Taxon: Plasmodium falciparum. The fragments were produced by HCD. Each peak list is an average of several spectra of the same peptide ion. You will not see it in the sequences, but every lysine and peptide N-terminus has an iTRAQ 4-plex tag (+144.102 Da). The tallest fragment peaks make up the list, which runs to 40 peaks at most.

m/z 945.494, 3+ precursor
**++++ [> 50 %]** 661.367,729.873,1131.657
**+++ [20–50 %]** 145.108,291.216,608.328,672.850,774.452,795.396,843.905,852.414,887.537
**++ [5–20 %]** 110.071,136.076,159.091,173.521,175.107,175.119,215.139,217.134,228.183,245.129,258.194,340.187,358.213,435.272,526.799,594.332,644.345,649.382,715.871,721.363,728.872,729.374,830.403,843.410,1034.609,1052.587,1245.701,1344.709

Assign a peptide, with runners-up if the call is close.
IYTKEEYENMNPFLIPEIFR, 99%

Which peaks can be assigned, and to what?
imm Y 136.076 | tag ion 145.108 | y1+ 175.119 | int(PF-CO) 217.134 | int(PF) 245.129 | b1+ 258.194 | int(IPE) 340.187 | int(PFL) 358.213 | y3+ 435.272 | b6++ 526.799 | b7++ 608.328 | y5-NH3+ 644.345 | y5+ 661.367 | b8++ 672.850 | b9-NH3++ 721.363 | b9++ 729.873 | y6+ 774.452 | b10++ 795.396 | b11-H2O++ 843.410 | b11-NH3++ 843.905 | b11++ 852.414 | y7+ 887.537 | y8+ 1034.609 | b6+ 1052.587 | y9+ 1131.657 | y10+ 1245.701

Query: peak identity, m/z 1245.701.
m/z 1245.701 represents y10+, namely the last 10 residues (NPFLIPEIFR), charge 1+.

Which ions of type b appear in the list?
b1, b6, b7, b8, b9, b10 and b11.